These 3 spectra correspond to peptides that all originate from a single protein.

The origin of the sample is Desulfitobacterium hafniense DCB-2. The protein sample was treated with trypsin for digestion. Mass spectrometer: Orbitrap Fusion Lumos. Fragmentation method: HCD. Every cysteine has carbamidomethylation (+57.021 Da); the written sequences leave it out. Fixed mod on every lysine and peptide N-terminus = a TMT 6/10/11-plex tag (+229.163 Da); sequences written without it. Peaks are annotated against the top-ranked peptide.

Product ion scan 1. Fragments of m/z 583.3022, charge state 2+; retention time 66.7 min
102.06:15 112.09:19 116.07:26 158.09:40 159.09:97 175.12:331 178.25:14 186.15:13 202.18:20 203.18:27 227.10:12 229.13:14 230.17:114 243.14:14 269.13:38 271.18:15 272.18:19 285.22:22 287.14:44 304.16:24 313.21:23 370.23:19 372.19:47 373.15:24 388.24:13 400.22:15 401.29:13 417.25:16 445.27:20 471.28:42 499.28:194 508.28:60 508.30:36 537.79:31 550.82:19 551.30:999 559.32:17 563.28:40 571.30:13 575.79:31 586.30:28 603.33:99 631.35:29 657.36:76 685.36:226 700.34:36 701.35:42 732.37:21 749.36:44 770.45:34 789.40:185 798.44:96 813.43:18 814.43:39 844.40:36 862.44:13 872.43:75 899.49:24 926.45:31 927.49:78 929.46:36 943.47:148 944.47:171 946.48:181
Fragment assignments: 102.06: immonium E | 112.09: immonium R-NH3 | 158.09: y_1-NH3 | 159.09: immonium W | 175.12: y_1 | 230.17: whole tag | 287.14: y_2-NH3 | 304.16: y_2 | 370.23: b_2-CH4SO | 373.15: int GEW | 400.22: y_3-NH3 | 417.25: y_3 | 499.28: b_3-CH4SO | 551.30: precursor-CH4SO^2 | 563.28: b_3 | 586.30: y_4-NH3 | 603.33: y_4 | 685.36: b_4-CH4SO | 732.37: y_5 | 749.36: b_4 | 789.40: y_6 | 798.44: b_5-CH4SO | 862.44: b_5 | 927.49: b_6-CH4SO
Peptide: M(ox)GEWIER, almost certain

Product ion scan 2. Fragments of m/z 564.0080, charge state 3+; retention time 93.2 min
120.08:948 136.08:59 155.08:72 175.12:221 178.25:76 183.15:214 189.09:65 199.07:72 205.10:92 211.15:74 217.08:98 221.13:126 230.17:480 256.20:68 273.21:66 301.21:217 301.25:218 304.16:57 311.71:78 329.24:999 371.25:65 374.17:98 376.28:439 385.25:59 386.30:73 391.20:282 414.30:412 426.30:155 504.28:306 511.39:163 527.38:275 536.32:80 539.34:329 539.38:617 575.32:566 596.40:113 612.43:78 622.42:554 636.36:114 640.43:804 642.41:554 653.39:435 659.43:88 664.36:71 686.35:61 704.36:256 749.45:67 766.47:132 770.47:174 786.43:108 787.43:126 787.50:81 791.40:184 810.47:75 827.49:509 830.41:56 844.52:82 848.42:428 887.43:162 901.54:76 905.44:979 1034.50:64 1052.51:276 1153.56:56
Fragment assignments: 136.08: immonium Y | 230.17: whole tag | 273.21: a_1 | 301.21: b_1 | 376.28: y_1 | 386.30: a_2 | 414.30: b_2 | 527.38: b_3 | 539.34: y_2 | 636.36: y_3-NH3 | 642.41: b_4 | 653.39: y_3 | 749.45: y_4-NH3 | 766.47: y_4 | 770.47: b_5 | 810.47: b_6-NH3 | 827.49: b_6
Peptide: AILDQGPLNYK, almost certain

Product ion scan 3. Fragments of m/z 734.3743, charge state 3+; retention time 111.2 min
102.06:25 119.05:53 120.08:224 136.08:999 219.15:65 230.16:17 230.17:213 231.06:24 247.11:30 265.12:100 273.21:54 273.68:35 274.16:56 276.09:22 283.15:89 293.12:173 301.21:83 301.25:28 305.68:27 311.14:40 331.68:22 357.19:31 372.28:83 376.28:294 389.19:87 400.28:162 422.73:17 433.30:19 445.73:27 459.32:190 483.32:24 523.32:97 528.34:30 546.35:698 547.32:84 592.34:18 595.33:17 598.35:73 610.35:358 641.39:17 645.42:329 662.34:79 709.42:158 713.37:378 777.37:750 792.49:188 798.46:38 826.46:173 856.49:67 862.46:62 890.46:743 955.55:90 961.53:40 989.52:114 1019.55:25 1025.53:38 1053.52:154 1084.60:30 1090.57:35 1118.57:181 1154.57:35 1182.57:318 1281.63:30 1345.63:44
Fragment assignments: 102.06: immonium E | 120.08: immonium F | 136.08: immonium Y | 230.17: whole tag | 231.06: int DD | 265.12: int YE-CO | 273.21: a_1 | 273.68: y_3-CH4SO^2 | 283.15: int YF-CO | 293.12: int YE | 301.21: b_1 | 305.68: y_3^2 | 311.14: int YF | 372.28: a_2 | 376.28: y_1 | 400.28: b_2 | 459.32: y_2-CH4SO | 483.32: b_3-CH4SO | 523.32: y_2 | 546.35: y_3-CH4SO | 547.32: b_3 | 592.34: y_3-H2O | 598.35: b_4-CH4SO | 610.35: y_3 | 645.42: y_4-CH4SO | 662.34: b_4 | 709.42: y_4 | 713.37: b_5-CH4SO | 777.37: b_5 | 792.49: y_5-CH4SO | 826.46: b_6-CH4SO | 856.49: y_5 | 862.46: a_6 | 890.46: b_6 | 955.55: y_6-CH4SO | 989.52: b_7-CH4SO | 1019.55: y_6 | 1025.53: a_7 | 1053.52: b_7 | 1084.60: y_7-CH4SO | 1118.57: b_8-CH4SO | 1154.57: a_8 | 1182.57: b_8 | 1281.63: b_9-CH4SO | 1345.63: b_9
Peptide: AVM(ox)DDLYEYFVSM(ox)K, almost certain

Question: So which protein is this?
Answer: Sulfite reductase, dissimilatory-type beta subunit (Dhaf_0253, B8G0Q2).

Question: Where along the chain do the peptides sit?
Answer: AILDQGPLNYK (2-12), AVMDDLYEYFVSMK (142-155), MGEWIER (309-315).

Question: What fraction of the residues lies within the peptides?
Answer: Coverage 9% (32/352 residues).